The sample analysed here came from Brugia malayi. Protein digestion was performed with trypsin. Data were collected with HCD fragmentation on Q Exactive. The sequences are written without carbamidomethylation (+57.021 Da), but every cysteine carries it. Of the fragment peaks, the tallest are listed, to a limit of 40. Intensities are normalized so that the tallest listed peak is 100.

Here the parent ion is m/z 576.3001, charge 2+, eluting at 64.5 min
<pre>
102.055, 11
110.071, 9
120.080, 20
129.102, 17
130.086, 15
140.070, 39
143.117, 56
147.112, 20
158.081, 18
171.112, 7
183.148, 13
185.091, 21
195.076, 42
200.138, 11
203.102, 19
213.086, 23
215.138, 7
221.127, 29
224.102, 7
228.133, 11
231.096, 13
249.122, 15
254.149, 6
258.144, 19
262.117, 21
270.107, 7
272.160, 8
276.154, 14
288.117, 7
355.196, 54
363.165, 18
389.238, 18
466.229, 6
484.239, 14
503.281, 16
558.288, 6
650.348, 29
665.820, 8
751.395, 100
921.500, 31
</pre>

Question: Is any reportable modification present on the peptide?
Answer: Nope.

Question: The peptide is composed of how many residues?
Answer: Length: 10 residues.

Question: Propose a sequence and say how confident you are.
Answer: ETGITFNLEK
Match probability: 99%

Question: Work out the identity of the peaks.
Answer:
102.055 a1
120.080 Imm-F
129.102 y1-H2O
130.086 y1-NH3
143.117 internal GI-CO
147.112 y1
171.112 internal GI
200.138 internal NL-CO
203.102 a2
213.086 b2-H2O
215.138 internal IT
221.127 internal TF-CO
228.133 internal NL
231.096 b2
249.122 internal TF
254.149 internal TGI-H2O
258.144 y2-H2O
262.117 internal FN
270.107 b3-H2O
272.160 internal TGI
276.154 y2
288.117 b3
363.165 internal TFN
389.238 y3
484.239 b5-H2O
503.281 y4
650.348 y5
751.395 y6
921.500 y8

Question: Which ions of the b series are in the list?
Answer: b2 and b3.

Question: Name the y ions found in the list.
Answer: y1, y2, y3, y4, y5, y6 and y8.

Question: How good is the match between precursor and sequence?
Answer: The deviation from the calculated m/z of 576.3008 is -1.2 ppm.